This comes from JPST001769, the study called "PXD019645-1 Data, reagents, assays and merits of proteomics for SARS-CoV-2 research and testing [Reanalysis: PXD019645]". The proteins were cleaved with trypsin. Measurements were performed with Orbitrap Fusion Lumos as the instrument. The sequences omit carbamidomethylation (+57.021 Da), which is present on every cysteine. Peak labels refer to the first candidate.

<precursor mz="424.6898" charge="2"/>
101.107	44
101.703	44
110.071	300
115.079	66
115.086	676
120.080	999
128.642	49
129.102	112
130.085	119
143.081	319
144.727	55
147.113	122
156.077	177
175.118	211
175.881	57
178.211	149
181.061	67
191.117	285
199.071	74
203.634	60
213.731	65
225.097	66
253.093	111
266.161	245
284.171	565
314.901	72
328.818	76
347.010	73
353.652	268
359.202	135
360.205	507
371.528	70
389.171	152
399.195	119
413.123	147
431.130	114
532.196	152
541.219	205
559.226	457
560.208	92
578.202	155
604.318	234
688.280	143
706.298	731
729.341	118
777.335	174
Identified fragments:
120.080  F immonium
706.298  y5
115.086  a2
284.171  y2
559.226  y4
143.081  b2
110.071  H immonium
353.652  y5^2+
266.161  y2-18
541.219  y4-18
777.335  y6
389.171  y6^2+
413.123  CDH internal
688.280  y5-18
147.113  y1
130.085  y1-17
399.195  y3
129.102  y1-18
253.093  DH internal
225.097  DH-28 internal
101.107  K immonium
Assignment: AAFCDHK
Confidence: confident
PTMs: only the fixed ones
Elemental formula: C36H53N11O11S
Calculated mass: 847.3647 Da
Error: +0.4 ppm
Cleavages seen: 6 of 6
Measured neutral mass: 847.365 Da
Residues the ladder does not order: none